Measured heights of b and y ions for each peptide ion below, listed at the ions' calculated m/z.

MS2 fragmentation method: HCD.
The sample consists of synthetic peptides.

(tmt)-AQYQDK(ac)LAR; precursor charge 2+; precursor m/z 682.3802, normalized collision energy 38
175.12   100 "y1"
246.16   12 "y2"
301.21   59 "b1"
359.24   9 "y3"
429.27   46 "b2"
503.26   1 "b6++"
529.35   82 "y4"
592.33   13 "b3"
644.37   5 "y5"
720.39   8 "b4"
772.43   4 "y6"
835.41   28 "b5"
935.49   4 "y7"
1005.52   6 "b6"
1063.55   1 "y8"
1118.60   2 "b7"

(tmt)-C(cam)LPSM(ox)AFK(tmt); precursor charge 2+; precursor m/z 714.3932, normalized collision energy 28
376.28   26 "y1"
390.20   67 "b1"
463.25   5 "y6++"
503.28   100 "b2"
519.80   8 "y7++"
523.34   13 "y2"
594.38   11 "y3"
600.34   3 "b3"
687.37   6 "b4"
741.42   3 "y4"
834.41   3 "b5"
905.44   6 "b6"
925.50   49 "y6"
1038.59   9 "y7"
1052.51   6 "b7"

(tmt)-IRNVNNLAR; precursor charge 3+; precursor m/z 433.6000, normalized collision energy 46
175.12   100 "y1"
246.16   28 "y2"
250.18   25 "b2++"
307.20   8 "b3++"
343.25   35 "b1"
356.74   7 "b4++"
359.24   11 "y3"
413.76   31 "b5++"
470.78   29 "b6++"
473.28   13 "y4"
587.33   25 "y5"
686.39   15 "y6"
800.44   8 "y7"
826.51   10 "b5"
940.55   11 "b6"

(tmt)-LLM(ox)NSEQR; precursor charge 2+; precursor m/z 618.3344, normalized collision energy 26
175.12   26 "y1"
303.18   100 "y2"
343.25   26 "b1"
432.22   2 "y3"
456.34   14 "b2"
519.25   3 "y4"
603.37   7 "b3"
633.30   6 "y5"
717.42   6 "b4"
780.33   5 "y6"
804.45   6 "b5"
893.41   16 "y7"
933.49   59 "b6"
1061.55   14 "b7"

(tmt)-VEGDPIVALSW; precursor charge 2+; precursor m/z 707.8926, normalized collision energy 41
205.10   13 "y1"
292.13   12 "y2"
329.24   6 "b1"
458.28   8 "b2"
515.30   5 "b3"
630.33   100 "b4"
727.38   43 "b5"
840.47   75 "b6"
939.53   16 "b7"
1010.57   9 "b8"